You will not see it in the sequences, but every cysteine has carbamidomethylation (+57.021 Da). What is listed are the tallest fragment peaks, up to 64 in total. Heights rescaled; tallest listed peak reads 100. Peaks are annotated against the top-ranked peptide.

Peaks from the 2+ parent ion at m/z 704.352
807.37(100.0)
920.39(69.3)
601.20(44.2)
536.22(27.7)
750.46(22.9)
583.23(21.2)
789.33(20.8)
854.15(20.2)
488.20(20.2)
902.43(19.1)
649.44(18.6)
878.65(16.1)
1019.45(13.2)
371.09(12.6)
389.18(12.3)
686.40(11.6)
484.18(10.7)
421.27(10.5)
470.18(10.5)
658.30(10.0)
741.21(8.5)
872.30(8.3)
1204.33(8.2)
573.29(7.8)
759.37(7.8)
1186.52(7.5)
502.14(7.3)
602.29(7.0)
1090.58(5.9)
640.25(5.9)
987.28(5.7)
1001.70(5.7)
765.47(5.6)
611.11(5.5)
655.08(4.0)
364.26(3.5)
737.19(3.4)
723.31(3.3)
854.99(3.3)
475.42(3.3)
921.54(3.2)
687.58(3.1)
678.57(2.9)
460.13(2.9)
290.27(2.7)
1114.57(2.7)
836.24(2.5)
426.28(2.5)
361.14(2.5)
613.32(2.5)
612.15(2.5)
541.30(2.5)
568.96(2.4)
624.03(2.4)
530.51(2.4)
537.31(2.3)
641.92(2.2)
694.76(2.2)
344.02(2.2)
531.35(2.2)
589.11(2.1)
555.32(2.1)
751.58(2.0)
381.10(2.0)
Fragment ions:
361.14  a4
364.26  y3
371.09  b4-H2O
389.18  b4
421.27  y4
460.13  a5
470.18  b5-H2O
488.20  b5
536.22  y5
537.31  y5 isotope
573.29  a6
583.23  b6-H2O
601.20  b6
602.29  b6 isotope
640.25  b7-H2O
649.44  y6
658.30  b7
750.46  y7
751.58  y7 isotope
759.37  b8
789.33  y8-H2O
807.37  y8
872.30  b9
902.43  y9-H2O
920.39  y9
921.54  y9 isotope
1019.45  y10
1090.58  y11
1186.52  b12-H2O
Peptide matches:
#1 VSMAVIGTIDGCGK [almost certain, 99%]
Chemical formula: C58H102N16O20S2
Theoretical neutral mass: 1406.6898 Da
Explained intensity: 75%
Backbone bonds with an ion: 9 of 13
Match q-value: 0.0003
Observed mass: 1406.689 Da
Residues the ladder does not order: V1-M3, C12-K14

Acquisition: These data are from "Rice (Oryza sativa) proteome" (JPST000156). This one is from Oryza sativa. Recorded for this sample: material: undifferentiated cultured cells; extract: tryptic digest. Proteolytic enzyme: trypsin. Analysis was carried out on LTQ Orbitrap. Expect fragment mass errors of up to 0.5 m/z.